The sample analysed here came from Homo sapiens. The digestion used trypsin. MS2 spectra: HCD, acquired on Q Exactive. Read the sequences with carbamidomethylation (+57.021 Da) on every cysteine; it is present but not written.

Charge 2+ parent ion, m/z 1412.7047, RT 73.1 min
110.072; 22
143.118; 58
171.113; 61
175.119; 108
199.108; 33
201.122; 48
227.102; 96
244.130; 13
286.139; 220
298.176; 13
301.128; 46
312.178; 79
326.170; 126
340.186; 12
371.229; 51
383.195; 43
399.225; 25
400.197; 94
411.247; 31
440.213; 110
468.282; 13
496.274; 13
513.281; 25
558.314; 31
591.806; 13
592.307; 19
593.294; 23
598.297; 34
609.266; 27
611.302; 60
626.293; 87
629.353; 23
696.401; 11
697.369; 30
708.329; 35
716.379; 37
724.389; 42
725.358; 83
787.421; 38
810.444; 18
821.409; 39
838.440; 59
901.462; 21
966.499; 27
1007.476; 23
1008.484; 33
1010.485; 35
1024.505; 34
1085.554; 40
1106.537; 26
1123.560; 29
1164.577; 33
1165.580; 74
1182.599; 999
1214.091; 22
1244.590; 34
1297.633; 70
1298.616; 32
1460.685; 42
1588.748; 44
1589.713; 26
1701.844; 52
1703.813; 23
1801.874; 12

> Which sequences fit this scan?
GIDIPEVNWVLQYDPPSNASAFVHR - very high

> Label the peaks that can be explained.
110.07 immonium H; 143.12 a2; 171.11 b2; 175.12 y1; 199.11 internal PE-CO; 227.10 internal PE; 286.14 b3; 301.13 internal NW; 312.18 y2; 326.17 internal DIP; 340.19 internal IPE; 371.23 a4; 399.23 b4; 400.20 internal VNW; 411.25 y3; 440.21 internal PEVN; 468.28 a5; 496.27 b5; 513.28 internal NWVL; 558.31 y4; 626.29 internal PEVNW; 629.35 y5; 716.38 y6; 724.39 b7; 725.36 internal PEVNWV; 787.42 y7; 821.41 b8-NH3; 838.44 b8; 901.46 y8; 1007.48 b9-NH3; 1024.51 b9; 1085.55 y10; 1106.54 b10-NH3; 1123.56 b10; 1164.58 y11-H2O; 1165.58 y11-NH3; 1182.60 y11; 1297.63 y12; 1460.69 y13; 1588.75 y14; 1701.84 y15

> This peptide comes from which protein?
ATP-dependent RNA helicase DDX55 (DDX55, Q8NHQ9), residues 331 to 355.

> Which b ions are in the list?
b2, b3, b4, b5, b7, b8, b9 and b10.

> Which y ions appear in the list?
y1, y2, y3, y4, y5, y6, y7, y8, y10, y11, y12, y13, y14 and y15.

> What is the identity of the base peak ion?
At m/z 1182.599 the ion is y11, which denotes the last 11 residues (PPSNASAFVHR), charge 1+.